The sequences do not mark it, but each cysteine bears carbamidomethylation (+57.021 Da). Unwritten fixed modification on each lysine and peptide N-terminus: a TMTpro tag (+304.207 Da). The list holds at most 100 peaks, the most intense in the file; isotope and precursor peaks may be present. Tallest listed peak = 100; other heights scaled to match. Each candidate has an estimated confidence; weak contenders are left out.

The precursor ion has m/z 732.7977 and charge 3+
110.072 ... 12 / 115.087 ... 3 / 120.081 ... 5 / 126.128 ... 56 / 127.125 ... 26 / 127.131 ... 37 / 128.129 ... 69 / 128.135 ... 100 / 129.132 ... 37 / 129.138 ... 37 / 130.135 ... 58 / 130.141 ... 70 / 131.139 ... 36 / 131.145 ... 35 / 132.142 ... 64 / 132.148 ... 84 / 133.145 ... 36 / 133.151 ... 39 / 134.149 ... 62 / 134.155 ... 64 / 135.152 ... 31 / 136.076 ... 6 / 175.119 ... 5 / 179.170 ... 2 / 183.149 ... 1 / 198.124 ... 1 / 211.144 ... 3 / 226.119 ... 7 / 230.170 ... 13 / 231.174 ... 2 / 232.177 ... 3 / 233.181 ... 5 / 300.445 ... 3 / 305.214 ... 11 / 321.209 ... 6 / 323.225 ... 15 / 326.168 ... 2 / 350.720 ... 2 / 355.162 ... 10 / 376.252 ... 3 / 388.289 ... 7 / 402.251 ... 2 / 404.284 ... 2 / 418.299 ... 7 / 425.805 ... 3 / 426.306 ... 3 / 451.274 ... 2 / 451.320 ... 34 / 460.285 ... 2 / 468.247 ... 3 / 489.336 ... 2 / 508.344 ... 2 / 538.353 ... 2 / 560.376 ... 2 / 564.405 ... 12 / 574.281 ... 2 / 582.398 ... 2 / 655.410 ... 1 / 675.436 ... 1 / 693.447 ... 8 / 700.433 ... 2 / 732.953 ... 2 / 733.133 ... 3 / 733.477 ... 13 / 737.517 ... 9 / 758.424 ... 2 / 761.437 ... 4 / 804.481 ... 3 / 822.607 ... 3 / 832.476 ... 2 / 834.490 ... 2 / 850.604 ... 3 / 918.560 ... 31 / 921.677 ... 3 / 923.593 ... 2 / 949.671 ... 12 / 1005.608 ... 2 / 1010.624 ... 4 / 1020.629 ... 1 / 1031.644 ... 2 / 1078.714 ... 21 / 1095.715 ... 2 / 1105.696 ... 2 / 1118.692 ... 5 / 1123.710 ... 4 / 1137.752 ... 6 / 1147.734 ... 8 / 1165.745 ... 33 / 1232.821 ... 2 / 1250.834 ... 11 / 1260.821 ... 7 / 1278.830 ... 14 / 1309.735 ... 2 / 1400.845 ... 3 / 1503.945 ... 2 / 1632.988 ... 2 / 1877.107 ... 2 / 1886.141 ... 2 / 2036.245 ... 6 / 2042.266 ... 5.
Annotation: y1 (451.32), y2 (564.41), y3 (693.45), y5 (918.56), y6 (1031.64), b1 (737.52), b2 (850.60), b2^2 (425.81), b3 (949.67), b4 (1078.71), b5 (1165.75), b6 (1278.83), b8 (1503.95), b9 (1632.99), y3-H2O (675.44), y4-NH3 (804.48), y4-H2O^2 (402.25), y5-NH3^2 (451.27), b5-H2O (1147.73), b6-H2O (1260.82), a2 (822.61), a3 (921.68), a5 (1137.75), a6 (1250.83), int. LP-CO (183.15), int. PQ-CO (198.12), int. LP (211.14), int. PQ (226.12), int. PQE (355.16), int. LPQE (468.25), tag ion (305.21), reporter ion (126.13), reporter ion (127.13), reporter ion (127.13), reporter ion (128.13), reporter ion (128.14), reporter ion (129.13), reporter ion (129.14), reporter ion (130.14), reporter ion (130.14), reporter ion (131.14), reporter ion (131.15), reporter ion (132.14), reporter ion (132.15), reporter ion (133.15), reporter ion (133.15), reporter ion (134.15), reporter ion (134.16), reporter ion (135.15)
Shortlist:
#1 KLVESLPQEIK (99%)
Molecular formula: C82[13C]21H177N17[15N]6O27 | Precursor mass error: +0.1 ppm | Explained intensity: 86% | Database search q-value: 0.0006 | From protein: Large ribosomal subunit protein bL12m (MRPL12, P52815) | Protein positions: 163-173 | Species: Homo sapiens

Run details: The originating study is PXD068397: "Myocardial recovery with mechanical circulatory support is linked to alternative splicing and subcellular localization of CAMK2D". Taxonomy: Homo sapiens. Digest: trypsin. The instrument was Q Exactive HF-X. Where isotope peaks gave a fragment's charge, it was converted to its singly charged m/z.